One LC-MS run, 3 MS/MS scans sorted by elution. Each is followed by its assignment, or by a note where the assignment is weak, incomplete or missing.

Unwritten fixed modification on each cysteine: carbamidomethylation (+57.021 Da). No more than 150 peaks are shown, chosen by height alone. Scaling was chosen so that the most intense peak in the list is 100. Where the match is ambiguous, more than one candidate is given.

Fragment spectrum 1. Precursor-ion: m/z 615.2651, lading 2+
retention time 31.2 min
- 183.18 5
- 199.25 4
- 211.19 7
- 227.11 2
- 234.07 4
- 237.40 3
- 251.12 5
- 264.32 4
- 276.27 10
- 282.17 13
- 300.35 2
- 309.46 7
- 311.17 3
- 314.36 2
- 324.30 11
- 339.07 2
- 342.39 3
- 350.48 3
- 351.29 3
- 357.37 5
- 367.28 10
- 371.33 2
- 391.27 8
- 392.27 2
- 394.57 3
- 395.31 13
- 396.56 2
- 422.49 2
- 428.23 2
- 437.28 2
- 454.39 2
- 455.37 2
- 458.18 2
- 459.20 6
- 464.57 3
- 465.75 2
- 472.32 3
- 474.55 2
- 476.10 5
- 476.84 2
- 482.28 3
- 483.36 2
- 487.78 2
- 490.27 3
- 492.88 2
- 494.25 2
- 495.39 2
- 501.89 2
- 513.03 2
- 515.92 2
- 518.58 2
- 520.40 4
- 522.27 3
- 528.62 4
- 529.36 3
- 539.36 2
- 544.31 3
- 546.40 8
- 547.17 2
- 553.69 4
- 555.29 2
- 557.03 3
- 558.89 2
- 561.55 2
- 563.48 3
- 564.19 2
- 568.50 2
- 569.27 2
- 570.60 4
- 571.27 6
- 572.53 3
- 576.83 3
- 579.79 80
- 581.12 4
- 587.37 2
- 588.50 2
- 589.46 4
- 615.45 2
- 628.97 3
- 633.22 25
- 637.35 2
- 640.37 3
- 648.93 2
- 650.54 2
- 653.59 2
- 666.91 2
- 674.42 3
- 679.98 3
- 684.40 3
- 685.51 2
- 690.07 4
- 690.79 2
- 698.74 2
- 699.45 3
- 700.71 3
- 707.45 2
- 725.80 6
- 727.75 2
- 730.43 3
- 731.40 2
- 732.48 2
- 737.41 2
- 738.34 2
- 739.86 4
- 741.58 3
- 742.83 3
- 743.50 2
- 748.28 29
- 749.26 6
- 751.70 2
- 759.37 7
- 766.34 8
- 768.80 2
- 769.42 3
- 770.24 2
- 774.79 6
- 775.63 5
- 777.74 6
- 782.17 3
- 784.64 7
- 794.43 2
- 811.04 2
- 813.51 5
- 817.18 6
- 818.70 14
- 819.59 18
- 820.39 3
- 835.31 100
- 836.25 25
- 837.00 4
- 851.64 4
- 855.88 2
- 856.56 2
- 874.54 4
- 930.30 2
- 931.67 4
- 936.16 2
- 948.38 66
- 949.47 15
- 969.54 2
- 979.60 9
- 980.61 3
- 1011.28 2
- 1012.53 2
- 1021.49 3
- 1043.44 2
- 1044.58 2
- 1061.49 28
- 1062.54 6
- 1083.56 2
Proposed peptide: unknown

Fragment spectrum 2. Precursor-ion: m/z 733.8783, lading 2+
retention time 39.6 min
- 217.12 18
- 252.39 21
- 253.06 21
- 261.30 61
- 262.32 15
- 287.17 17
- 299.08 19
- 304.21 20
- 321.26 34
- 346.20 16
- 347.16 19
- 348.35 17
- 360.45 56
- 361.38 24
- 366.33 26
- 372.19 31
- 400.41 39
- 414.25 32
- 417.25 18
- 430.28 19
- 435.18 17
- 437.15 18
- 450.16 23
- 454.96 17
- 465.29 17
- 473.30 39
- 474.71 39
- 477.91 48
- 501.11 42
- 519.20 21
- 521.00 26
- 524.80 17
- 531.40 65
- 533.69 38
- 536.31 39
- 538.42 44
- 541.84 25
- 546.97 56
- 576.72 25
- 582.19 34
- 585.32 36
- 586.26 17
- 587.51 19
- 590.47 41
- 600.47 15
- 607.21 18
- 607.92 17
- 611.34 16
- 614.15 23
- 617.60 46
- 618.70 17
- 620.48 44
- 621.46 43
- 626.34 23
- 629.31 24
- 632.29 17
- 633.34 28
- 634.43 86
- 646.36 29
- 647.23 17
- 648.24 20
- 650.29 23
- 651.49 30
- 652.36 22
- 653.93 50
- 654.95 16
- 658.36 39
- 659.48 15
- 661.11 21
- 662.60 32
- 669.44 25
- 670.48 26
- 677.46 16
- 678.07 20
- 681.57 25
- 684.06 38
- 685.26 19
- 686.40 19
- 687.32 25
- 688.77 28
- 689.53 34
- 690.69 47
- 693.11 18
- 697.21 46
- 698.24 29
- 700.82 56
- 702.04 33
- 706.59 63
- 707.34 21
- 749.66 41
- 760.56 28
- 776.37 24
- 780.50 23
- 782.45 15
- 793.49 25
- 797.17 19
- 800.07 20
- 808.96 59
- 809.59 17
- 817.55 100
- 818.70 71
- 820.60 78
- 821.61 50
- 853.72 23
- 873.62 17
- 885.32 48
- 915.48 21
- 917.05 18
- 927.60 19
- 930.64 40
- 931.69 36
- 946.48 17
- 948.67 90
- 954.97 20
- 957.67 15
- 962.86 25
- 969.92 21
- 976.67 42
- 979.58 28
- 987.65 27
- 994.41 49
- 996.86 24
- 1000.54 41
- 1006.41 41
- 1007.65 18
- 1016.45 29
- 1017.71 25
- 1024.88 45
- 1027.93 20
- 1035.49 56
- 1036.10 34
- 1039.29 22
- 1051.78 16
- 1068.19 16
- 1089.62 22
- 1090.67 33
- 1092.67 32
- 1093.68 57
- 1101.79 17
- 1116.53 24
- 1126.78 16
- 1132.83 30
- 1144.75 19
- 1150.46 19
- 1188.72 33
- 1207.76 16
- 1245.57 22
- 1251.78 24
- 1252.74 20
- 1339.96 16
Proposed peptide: (ac)-ASSSGSKAEFIVGGK (0.98)
Calculated mass: 1465.7413 Da
Labelled peaks:
261.30,y3
360.45,y4
414.25,b5-H2O
473.30,y5
519.20,b6
546.97,y11^2
590.47,y12^2
620.48,y6
677.46,y14^2
749.66,y7
820.60,y8
821.61,y8 13C
948.67,y9
1017.71,y10-H2O
1089.62,b11-H2O
1092.67,y11
1188.72,b12-H2O

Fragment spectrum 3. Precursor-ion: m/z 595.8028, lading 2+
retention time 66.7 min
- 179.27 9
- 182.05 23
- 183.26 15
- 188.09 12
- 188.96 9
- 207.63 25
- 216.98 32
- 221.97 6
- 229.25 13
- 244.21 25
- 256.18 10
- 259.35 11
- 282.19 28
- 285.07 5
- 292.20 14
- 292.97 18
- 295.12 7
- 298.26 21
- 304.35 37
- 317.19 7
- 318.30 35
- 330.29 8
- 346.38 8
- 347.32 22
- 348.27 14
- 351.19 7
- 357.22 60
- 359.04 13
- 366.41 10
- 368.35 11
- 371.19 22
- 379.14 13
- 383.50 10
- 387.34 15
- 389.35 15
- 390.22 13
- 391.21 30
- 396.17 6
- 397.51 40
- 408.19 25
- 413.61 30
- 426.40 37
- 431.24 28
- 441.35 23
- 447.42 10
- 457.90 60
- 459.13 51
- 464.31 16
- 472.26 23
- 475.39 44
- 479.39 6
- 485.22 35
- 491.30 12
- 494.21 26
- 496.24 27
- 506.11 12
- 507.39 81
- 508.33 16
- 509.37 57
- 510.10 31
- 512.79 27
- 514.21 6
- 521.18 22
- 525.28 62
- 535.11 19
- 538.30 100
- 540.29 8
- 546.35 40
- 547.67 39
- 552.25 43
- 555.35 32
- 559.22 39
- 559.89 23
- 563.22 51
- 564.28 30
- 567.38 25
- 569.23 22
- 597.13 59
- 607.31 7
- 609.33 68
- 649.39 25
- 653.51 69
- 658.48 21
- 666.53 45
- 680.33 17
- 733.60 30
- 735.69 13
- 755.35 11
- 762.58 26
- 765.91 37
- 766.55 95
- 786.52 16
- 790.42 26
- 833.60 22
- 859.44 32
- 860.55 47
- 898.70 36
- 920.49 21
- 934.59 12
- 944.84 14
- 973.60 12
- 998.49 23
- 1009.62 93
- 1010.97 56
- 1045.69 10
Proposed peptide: unidentified

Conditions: In terms of species, the sample is from Sus scrofa domesticus. Experimental condition: strain: Pietrain; material: epididymal spermatozoa; health: mature fertile; fraction: gel band 17; extract: SDS extraction, SDS-PAGE in-gel tryptic digest. The peptides result from digestion with trypsin. Data were collected with CID fragmentation on LTQ Orbitrap Velos. MS2 resolution: low (0.5 m/z tolerance).